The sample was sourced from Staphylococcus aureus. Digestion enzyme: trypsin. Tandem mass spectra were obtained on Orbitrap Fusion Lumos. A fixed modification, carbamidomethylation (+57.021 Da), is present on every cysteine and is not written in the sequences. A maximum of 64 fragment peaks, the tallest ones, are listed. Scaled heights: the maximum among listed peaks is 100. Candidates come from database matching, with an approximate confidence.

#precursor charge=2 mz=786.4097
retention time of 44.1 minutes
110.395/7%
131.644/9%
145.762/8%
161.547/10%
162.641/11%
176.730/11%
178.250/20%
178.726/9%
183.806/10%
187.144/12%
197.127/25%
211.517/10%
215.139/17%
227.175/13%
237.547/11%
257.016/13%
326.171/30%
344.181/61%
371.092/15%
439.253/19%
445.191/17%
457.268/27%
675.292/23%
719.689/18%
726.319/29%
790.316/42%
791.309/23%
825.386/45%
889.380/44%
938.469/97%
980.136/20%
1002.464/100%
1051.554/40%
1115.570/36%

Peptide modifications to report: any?
Yes, it carries oxidation on M10.

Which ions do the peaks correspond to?
y5 = 675.292, y6 = 790.316, y7 = 889.380, y7²⁺ = 445.191, y8 = 1002.464, y9 = 1115.570, b2 = 215.139, b3 = 344.181, b4 = 457.268, y6-CH4SO = 726.319, y7-CH4SO = 825.386, y8-CH4SO = 938.469, y9-CH4SO = 1051.554, b2-H2O = 197.127, b3-H2O = 326.171, b4-H2O = 439.253, a2 = 187.144, internal-LI = 227.175

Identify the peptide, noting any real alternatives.
  LTELILVDSM(ox)HER, 99%

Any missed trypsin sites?
Missed cleavages: none.

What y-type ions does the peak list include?
y5, y6, y7, y8 and y9.